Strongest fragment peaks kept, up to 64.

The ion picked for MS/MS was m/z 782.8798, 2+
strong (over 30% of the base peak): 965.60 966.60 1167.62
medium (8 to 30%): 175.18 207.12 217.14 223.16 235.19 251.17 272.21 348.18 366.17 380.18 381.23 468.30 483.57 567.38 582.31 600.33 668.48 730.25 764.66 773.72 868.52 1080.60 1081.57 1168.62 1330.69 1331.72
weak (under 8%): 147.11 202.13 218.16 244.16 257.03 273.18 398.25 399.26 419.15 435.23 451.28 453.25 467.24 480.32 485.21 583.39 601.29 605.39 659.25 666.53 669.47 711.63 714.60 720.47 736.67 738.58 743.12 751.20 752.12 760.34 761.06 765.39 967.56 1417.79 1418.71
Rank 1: FSYSDPSITVSYAK
Probability correct: 0.99
PTMs: none
Theoretical neutral mass: 1563.7457 Da
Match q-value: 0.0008
Measured neutral mass: 1563.745 Da
Order not fixed by the main ion series: S7-I8, Y12-A13
Annotated peaks: 147.11 (y1+); 207.12 (a2+); 217.14 (b2-H2O+); 235.19 (b2+); 380.18 (b3-H2O+); 381.23 (y3+); 398.25 (b3+); 451.28 (y4-NH3+); 467.24 (b4-H2O+); 468.30 (y4+); 483.57 (y9++); 485.21 (b4+); 567.38 (y5+); 582.31 (b5-H2O+); 600.33 (b5+); 601.29 (b5+ 13C); 668.48 (y6+); 773.72 (parent-H2O++); 868.52 (y8+); 965.60 (y9+); 966.60 (y9+ 13C); 1080.60 (y10+); 1081.57 (y10+ 13C); 1167.62 (y11+); 1168.62 (y11+ 13C); 1330.69 (y12+); 1331.72 (y12+ 13C); 1417.79 (y13+); 1418.71 (b13+)

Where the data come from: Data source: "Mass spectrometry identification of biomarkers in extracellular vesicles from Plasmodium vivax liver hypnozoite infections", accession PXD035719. Experimental condition: material: plasma extracellular vesicles. Enzymatic digestion was performed using trypsin. Note that the data were acquired on Orbitrap Fusion Lumos with HCD fragmentation. Fragments were measured at unit resolution, so match them within 0.5 m/z.